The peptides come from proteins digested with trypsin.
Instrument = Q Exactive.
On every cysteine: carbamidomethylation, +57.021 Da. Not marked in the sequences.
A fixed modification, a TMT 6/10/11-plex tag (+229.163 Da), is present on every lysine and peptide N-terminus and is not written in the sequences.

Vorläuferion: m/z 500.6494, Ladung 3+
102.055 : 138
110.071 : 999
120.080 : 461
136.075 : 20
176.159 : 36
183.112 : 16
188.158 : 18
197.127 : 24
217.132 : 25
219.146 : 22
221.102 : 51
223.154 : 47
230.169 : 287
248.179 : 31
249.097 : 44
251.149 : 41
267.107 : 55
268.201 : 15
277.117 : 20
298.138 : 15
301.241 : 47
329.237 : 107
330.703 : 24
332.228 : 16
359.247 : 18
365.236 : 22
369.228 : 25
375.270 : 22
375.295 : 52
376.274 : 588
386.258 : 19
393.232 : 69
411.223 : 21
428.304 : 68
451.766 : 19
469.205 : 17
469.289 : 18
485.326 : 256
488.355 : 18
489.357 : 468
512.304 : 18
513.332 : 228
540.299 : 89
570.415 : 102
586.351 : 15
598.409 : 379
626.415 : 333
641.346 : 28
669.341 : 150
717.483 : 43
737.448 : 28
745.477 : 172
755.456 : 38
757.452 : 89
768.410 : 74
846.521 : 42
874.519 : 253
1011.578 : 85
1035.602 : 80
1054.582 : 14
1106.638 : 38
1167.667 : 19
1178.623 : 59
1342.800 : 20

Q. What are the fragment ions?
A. 376.274 y(1), 489.357 y(2), 626.415 y(3), 755.456 y(4), 451.766 y(5)++, 586.351 y(8)++, 329.237 b(1), 428.304 b(2), 485.326 b(3), 598.409 b(4), 745.477 b(5), 874.519 b(6), 1011.578 b(7), 359.247 y(1)-NH3, 737.448 y(4)-H2O, 369.228 y(4)-H2O++, 301.241 a(1), 570.415 a(4), 717.483 a(5), 846.521 a(6), 223.154 internal-HL-CO, 249.097 internal-EH-H2O, 251.149 internal-HL, 267.107 internal-EH, 277.117 internal-FE, 102.055 imm E, 110.071 imm H, 120.080 imm F, 230.169 whole tag

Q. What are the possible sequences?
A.
  VVGLFEHLK, probability 99%

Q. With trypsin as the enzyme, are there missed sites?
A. No missed cleavages.

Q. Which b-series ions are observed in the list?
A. b1, b2, b3, b4, b5, b6 and b7.

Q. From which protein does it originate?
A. Uncharacterized protein (NEMVEDRAFT_v1g246194, A7SMH1), residues 117 to 125.